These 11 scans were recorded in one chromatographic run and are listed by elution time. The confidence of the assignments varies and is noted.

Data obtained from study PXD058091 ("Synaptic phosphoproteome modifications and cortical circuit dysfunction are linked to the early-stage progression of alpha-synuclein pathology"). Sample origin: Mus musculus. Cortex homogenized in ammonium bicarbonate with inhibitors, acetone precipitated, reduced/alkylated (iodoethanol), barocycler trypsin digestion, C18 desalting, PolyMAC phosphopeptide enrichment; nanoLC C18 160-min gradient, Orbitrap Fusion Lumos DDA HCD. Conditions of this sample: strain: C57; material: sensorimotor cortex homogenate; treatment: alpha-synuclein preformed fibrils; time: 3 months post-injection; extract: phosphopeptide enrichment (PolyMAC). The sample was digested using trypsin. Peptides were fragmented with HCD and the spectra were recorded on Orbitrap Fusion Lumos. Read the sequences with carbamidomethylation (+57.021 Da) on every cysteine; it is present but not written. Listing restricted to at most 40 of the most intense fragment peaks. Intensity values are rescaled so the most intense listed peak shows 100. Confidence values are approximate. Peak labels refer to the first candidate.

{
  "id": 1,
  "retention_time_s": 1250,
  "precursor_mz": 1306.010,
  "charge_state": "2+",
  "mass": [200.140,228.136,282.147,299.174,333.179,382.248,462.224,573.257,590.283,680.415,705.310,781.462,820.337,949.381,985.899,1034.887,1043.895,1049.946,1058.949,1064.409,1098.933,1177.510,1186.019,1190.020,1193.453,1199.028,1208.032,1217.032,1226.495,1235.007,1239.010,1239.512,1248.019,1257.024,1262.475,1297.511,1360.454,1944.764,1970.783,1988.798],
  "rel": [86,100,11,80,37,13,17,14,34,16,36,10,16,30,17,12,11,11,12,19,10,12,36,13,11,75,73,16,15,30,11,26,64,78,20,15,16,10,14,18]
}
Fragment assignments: 200.140 -> a2 | 228.136 -> b2 | 282.147 -> b3-NH3 | 299.174 -> b3 | 333.179 -> y3 | 382.248 -> int KPGV | 462.224 -> y4 | 573.257 -> y5-NH3 | 590.283 -> y5 | 680.415 -> b7 | 705.310 -> y6 | 781.462 -> b8 | 820.337 -> y7 | 949.381 -> y8 | 1043.895 -> y19-H3PO4^2+ | 1064.409 -> y9 | 1193.453 -> y10 | 1257.024 -> precursor-H3PO4^2+ | 1262.475 -> y11-H3PO4 | 1360.454 -> y11
Sequence: NLAKPGVTS(+79.97)TSDS(+79.97)EDEDDQEGEK
Match probability: 45%
Alternative assignments: NLAKPGVTSTS(+79.97)DS(+79.97)EDEDDQEGEK (35%); NLAKPGVTST(+79.97)SDS(+79.97)EDEDDQEGEK (20%)
The peaks do not settle the modification site.
Taxon: Mus musculus

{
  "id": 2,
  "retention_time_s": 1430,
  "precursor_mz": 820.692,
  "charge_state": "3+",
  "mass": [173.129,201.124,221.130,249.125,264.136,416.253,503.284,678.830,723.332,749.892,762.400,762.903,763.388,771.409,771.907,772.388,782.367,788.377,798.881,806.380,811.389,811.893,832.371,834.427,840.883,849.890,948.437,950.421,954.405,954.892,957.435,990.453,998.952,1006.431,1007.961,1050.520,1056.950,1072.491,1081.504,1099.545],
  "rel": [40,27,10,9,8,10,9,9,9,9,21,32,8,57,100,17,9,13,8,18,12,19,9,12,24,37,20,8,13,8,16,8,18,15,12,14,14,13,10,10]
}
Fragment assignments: 173.129 -> a2 | 201.124 -> b2 | 416.253 -> y4 | 503.284 -> y5 | 678.830 -> y13^2+ | 806.380 -> y16-H3PO4^2+ | 834.427 -> y8 | 849.890 -> y17-H3PO4^2+ | 954.405 -> y18-NH3^2+ | 957.435 -> y19-H3PO4^2+ | 1006.431 -> y19^2+ | 1007.961 -> y20-H3PO4^2+ | 1056.950 -> y20^2+ | 1081.504 -> y21-H3PO4^2+ | 1099.545 -> y10
Sequence: SLFTSQSS(+79.97)GEGEAHQTTESPTAK
Match probability: 75%
Alternative assignments: SLFTSQS(+79.97)SGEGEAHQTTESPTAK (15%)
The peaks do not settle the modification site.
Taxon: Mus musculus

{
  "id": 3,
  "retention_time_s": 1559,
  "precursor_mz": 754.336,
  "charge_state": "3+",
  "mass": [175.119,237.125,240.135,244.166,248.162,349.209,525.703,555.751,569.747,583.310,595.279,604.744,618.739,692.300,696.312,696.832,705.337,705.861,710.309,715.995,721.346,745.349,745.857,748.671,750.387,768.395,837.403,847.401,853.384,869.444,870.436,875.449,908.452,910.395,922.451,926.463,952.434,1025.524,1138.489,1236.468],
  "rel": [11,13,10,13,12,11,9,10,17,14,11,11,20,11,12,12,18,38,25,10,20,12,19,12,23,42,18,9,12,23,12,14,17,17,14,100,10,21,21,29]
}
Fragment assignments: 237.125 -> a2 | 248.162 -> y2 | 349.209 -> y3 | 525.703 -> b8^2+ | 569.747 -> b10-H3PO4^2+ | 583.310 -> y5 | 618.739 -> b10^2+ | 748.671 -> precursor-NH3^3+ | 750.387 -> y7-H2O | 768.395 -> y7 | 837.403 -> b7-H3PO4 | 869.444 -> y8 | 908.452 -> y9-H2O | 926.463 -> y9 | 952.434 -> b8-H3PO4 | 1025.524 -> y10 | 1138.489 -> b10-H3PO4 | 1236.468 -> b10
Sequence: YTM(+15.99)S(+79.97)RSLDGEVGTGQYATTK
Match probability: 40%
Alternative assignments: YTM(+15.99)SRS(+79.97)LDGEVGTGQYATTK (30%); YT(+79.97)M(+15.99)SRSLDGEVGTGQYATTK (20%)
The peaks do not settle the modification site.

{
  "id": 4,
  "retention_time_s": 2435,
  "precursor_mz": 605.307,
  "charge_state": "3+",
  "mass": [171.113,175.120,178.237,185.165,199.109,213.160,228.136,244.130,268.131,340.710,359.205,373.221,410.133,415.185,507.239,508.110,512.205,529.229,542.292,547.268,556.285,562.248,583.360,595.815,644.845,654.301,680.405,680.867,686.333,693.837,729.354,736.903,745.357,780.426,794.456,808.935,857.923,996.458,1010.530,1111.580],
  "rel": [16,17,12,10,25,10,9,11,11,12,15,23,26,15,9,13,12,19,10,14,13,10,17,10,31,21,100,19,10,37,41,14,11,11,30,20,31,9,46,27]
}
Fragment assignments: 175.120 -> y1 | 244.130 -> b3 | 359.205 -> y3 | 644.845 -> y12-H3PO4^2+ | 693.837 -> y12^2+ | 729.354 -> y13^2+ | 736.903 -> y14-H3PO4^2+ | 780.426 -> y15-H3PO4^2+ | 808.935 -> y16-H3PO4^2+ | 857.923 -> y16^2+
Sequence: VGSLAGS(+79.97)SVFLNRSPSR
Match probability: 40%
Alternative assignments: VGSLAGSS(+79.97)VFLNRSPSR (35%); VGSLAGSSVFLNRS(+79.97)PSR (15%)
The peaks do not settle the modification site.
Taxon: Mus musculus

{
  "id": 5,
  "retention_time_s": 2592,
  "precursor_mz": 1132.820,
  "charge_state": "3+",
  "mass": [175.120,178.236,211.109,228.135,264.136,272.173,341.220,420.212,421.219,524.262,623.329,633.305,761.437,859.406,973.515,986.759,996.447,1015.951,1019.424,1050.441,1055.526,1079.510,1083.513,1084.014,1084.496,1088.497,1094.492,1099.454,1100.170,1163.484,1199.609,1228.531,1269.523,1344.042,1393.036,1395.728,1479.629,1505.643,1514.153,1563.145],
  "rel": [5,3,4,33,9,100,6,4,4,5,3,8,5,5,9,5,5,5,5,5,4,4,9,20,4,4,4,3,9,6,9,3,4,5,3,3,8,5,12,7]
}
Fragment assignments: 175.120 -> y1 | 211.109 -> b2-NH3 | 228.135 -> b2 | 272.173 -> y2 | 341.220 -> b3 | 421.219 -> int PVSH | 524.262 -> y4 | 623.329 -> y5 | 633.305 -> int PVSHPD | 761.437 -> b7 | 973.515 -> b9 | 996.447 -> y8 | 1050.441 -> y18-H3PO4^2+ | 1100.170 -> precursor-H3PO4^3+ | 1163.484 -> y20-H3PO4^2+ | 1199.609 -> b11 | 1228.531 -> y10-H3PO4 | 1269.523 -> y22-H3PO4^2+ | 1395.728 -> b13 | 1479.629 -> y26-H3PO4^2+ | 1505.643 -> b26^2+ | 1514.153 -> b27-H3PO4^2+ | 1563.145 -> b27^2+
Sequence: VQIPVSHPDPEPVSDNEDDS(+79.97)YDEEVHDPR
Match probability: 70%
Alternative assignments: VQIPVSHPDPEPVS(+79.97)DNEDDSYDEEVHDPR (20%)
The peaks do not settle the modification site.
Taxon: Mus musculus

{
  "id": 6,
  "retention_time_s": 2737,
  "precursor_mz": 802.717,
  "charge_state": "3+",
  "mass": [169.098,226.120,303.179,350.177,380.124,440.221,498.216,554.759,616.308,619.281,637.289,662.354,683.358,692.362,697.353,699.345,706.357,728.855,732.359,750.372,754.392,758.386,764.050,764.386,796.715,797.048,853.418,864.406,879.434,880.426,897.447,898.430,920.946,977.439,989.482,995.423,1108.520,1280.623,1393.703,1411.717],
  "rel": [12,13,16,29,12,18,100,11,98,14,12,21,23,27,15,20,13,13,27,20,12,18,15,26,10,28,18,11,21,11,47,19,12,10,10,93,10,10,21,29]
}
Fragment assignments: 303.179 -> y2 | 350.177 -> y6-H3PO4^2+ | 380.124 -> int PTT(+79.97) | 498.216 -> y8^2+ | 554.759 -> y9^2+ | 616.308 -> y5 | 619.281 -> b5-H2O | 637.289 -> b5 | 697.353 -> b12-H2O^2+ | 699.345 -> y6-H3PO4 | 706.357 -> b12^2+ | 732.359 -> b6-H2O | 750.372 -> b6 | 796.715 -> precursor-H2O^3+ | 797.048 -> precursor-NH3^3+ | 897.447 -> y8-H3PO4 | 995.423 -> y8 | 1108.520 -> y9 | 1280.623 -> b11-H2O | 1393.703 -> b12-H2O | 1411.717 -> b12
Sequence: ETDKYIKEFGSLPTT(+79.97)PSEQR
Match probability: 90%
Molecular formula: C102H161N26O39P | Taxon: Mus musculus

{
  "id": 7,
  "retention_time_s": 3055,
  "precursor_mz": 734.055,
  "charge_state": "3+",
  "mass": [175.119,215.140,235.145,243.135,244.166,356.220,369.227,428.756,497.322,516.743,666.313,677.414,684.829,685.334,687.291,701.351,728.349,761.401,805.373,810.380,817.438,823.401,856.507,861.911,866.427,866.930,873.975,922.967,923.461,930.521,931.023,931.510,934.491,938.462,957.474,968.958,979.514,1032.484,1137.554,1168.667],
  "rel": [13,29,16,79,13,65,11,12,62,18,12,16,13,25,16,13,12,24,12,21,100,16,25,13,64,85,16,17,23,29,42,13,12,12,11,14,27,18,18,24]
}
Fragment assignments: 215.140 -> a2 | 243.135 -> b2 | 356.220 -> b3 | 497.322 -> y4 | 516.743 -> y8^2+ | 677.414 -> y6-H3PO4 | 817.438 -> y14-H3PO4^2+ | 866.427 -> y14^2+ | 866.930 -> y14^2+ M+1 | 873.975 -> y15-H3PO4^2+ | 922.967 -> y15^2+ | 923.461 -> y15^2+ M+1 | 930.521 -> y16-H3PO4^2+ | 931.023 -> y16-H3PO4^2+ M+1 | 934.491 -> y8-H3PO4 | 979.514 -> y16^2+ | 1032.484 -> y8
Sequence: IELLPSRPYVPCPT(+79.97)PPRK
Match probability: 90%
Molecular formula: C97H159N26O28PS | Taxon: Mus musculus

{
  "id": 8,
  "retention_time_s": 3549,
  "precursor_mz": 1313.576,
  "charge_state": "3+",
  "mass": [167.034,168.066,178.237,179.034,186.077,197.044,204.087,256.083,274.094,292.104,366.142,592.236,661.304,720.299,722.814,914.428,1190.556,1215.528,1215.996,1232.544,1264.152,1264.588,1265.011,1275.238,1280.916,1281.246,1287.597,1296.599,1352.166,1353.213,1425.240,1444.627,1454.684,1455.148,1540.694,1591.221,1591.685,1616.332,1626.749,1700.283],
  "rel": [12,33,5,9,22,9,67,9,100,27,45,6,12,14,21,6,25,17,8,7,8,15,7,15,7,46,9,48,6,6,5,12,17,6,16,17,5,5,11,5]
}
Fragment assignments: 592.236 -> y4 | 661.304 -> b6-H3PO4 | 720.299 -> y5 | 722.814 -> y12^2+ | 914.428 -> y16^2+ | 1190.556 -> y22^2+ | 1280.916 -> precursor-H3PO4^3+ | 1287.597 -> y24-NH3^2+ | 1296.599 -> b25^2+ | 1444.627 -> y12
Sequence: MS(+79.97)LEFATGDSTQPNGGLSHTGTPKPPGVQMDQPCCR
Match probability: 35%
Alternative assignments: MSLEFATGDS(+79.97)TQPNGGLSHTGTPKPPGVQMDQPCCR (10%); MSLEFATGDST(+79.97)QPNGGLSHTGTPKPPGVQMDQPCCR (5%)
The peaks do not settle the modification site.

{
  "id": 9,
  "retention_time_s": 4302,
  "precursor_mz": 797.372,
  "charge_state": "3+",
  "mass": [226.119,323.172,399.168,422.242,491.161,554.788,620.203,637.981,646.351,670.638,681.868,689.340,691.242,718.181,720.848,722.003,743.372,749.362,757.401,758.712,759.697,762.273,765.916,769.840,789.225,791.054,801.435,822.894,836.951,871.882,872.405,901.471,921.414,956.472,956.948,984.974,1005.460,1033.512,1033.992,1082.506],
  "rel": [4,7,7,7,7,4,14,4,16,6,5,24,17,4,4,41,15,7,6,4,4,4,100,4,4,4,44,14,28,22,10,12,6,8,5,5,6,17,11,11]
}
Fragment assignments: 491.161 -> b4-H3PO4 | 620.203 -> b5-H3PO4 | 646.351 -> y11^2+ | 681.868 -> y12^2+ | 691.242 -> b6-H3PO4 | 718.181 -> b5 | 757.401 -> y14-NH3^2+ | 762.273 -> b7-H3PO4 | 765.916 -> y14^2+ | 789.225 -> b6 | 801.435 -> y15^2+ | 836.951 -> y16^2+ | 901.471 -> y17^2+
Sequence: (-17.03)-QYS(+79.97)M(+15.99)EAAPAAPFRPSQGFLSR
Match probability: 90%
Molecular formula: C103H153N28O34PS | Taxon: Mus musculus

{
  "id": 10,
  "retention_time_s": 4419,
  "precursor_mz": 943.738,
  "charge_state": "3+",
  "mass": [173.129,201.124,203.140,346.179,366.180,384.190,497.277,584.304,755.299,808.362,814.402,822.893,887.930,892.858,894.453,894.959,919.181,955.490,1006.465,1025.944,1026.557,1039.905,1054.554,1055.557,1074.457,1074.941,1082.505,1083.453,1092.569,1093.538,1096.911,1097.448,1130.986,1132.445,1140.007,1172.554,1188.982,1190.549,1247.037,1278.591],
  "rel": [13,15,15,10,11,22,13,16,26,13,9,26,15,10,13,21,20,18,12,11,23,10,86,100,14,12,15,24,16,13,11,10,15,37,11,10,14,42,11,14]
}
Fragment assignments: 203.140 -> y2 | 366.180 -> b6^2+ | 892.858 -> b16-H3PO4^2+ | 1039.905 -> b18^2+ | 1083.453 -> b20-H3PO4^2+ | 1096.911 -> b19^2+ | 1132.445 -> b20^2+ | 1140.007 -> b21-H3PO4^2+ | 1188.982 -> b21^2+
Sequence: KDKEETEGNESS(+79.97)EATS(+79.97)PVNAIYSLA
Match probability: 30%
Alternative assignments: KDKEETEGNES(+79.97)SEATS(+79.97)PVNAIYSLA (25%); KDKEETEGNESSEAT(+79.97)S(+79.97)PVNAIYSLA (15%); KDKEET(+79.97)EGNESSEATS(+79.97)PVNAIYSLA (5%)
The peaks do not settle the modification site.

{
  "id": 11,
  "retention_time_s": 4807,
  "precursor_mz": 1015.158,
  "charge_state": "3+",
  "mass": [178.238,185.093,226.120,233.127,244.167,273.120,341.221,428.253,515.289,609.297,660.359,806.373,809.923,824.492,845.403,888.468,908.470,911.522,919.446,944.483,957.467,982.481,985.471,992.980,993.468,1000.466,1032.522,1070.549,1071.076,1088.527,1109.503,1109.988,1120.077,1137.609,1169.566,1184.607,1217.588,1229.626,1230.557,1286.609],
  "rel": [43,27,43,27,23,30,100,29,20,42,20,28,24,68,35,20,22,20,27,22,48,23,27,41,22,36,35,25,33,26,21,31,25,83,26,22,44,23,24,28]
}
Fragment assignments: 185.093 -> int PS | 244.167 -> y2 | 273.120 -> int SGQ | 341.221 -> y3 | 428.253 -> y4 | 515.289 -> y5 | 660.359 -> y13-H3PO4^2+ | 806.373 -> b8 | 809.923 -> y16-H3PO4^2+ | 824.492 -> y8 | 911.522 -> y9 | 919.446 -> b9 | 957.467 -> y18-H3PO4^2+ | 982.481 -> precursor-H3PO4^3+ | 1070.549 -> y20-H3PO4^2+ | 1120.077 -> y21-H3PO4^2+ | 1137.609 -> y11 | 1184.607 -> y22-H3PO4^2+ | 1286.609 -> y12-H2O
Sequence: ASGQSFEVILKS(+79.97)PSDLS(+79.97)PESPVLSSPPK
Match probability: 65%
Alternative assignments: ASGQSFEVILKS(+79.97)PSDLSPES(+79.97)PVLSSPPK (15%); ASGQSFEVILKSPSDLS(+79.97)PES(+79.97)PVLSSPPK (5%)
The peaks do not settle the modification site.
Taxon: Mus musculus